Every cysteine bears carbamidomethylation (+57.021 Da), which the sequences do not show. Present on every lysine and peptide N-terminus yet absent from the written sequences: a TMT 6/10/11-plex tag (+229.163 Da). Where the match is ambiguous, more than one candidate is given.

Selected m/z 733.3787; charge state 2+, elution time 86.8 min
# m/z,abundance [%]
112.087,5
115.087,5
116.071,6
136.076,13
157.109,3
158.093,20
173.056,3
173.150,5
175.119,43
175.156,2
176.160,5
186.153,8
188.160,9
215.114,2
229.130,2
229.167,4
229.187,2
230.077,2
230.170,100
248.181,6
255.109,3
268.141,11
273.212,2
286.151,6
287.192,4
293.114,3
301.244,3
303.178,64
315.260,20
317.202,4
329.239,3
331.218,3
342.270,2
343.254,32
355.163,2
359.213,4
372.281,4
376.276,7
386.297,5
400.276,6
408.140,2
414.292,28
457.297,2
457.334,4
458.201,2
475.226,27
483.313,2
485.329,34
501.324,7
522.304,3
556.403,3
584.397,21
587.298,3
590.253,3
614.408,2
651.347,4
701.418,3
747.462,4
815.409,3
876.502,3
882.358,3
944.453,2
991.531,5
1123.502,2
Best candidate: LAAVYEDGDGAR
Chance of being right: 99%
Molecular formula: C60[13C]4H101N16[15N]O22
Precursor error: +1.1 ppm
Bond coverage: 9 of 11
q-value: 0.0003
Protein's organism: Emiliania huxleyi
Order taken from the database: G8-D9, G10-A11
Peak assignments:
112.087	imm R-NH3
136.076	imm Y
157.109	y1-H2O
158.093	y1-NH3
173.056	internal-DG
175.119	y1
229.130	y2-NH3
230.077	internal-GDG
230.170	whole tag
286.151	y3-NH3
293.114	internal-YE
303.178	y3
315.260	a1
343.254	b1
386.297	a2
408.140	internal-YED
414.292	b2
457.334	a3
458.201	y5-NH3
475.226	y5
485.329	b3
556.403	a4
584.397	b4
590.253	y6
747.462	b5
876.502	b6
882.358	y8
991.531	b7
1123.502	y11

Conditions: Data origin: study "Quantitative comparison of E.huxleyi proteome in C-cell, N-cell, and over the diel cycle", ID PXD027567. The material is from Emiliania huxleyi. Enzymatic digestion was performed using trypsin. Setup: Q Exactive HF, HCD.